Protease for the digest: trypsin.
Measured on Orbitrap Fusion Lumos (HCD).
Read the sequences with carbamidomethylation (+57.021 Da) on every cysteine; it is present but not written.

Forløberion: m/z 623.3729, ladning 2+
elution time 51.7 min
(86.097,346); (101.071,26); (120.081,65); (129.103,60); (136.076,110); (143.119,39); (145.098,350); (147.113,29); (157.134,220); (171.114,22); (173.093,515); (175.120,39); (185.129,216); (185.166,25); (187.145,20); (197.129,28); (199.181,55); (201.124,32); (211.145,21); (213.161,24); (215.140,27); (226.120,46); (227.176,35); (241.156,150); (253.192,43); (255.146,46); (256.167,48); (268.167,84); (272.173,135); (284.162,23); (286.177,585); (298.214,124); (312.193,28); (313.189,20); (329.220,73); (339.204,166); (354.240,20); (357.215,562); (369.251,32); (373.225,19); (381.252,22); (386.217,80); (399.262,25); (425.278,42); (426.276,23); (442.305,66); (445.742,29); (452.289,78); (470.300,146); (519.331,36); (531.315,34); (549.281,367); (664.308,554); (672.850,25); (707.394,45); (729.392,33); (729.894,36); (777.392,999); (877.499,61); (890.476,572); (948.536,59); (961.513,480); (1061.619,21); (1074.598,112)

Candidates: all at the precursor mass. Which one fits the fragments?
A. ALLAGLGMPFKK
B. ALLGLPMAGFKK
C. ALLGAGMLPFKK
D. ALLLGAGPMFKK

ALLAGLGMPFKK, labeled A.

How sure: 0.99
Annotated peaks:
86.097 → immonium L/I
120.081 → immonium F
129.103 → y1-H2O
147.113 → y1
157.134 → a2
185.129 → b2
298.214 → b3
369.251 → b4
426.276 → b5
519.331 → y4
531.315 → y10++
707.394 → y6
877.499 → y8
948.536 → y9
1061.619 → y10
Likely interfering peptide: TALAILDYNPR [z=2] - b2 173.093, y1 175.120, y2 272.173, b3 286.177, b4 357.215, y3 386.217, b5 470.300, y4 549.281, y5 664.308, y6 777.392, y7 890.476, y8 961.513, y9 1074.598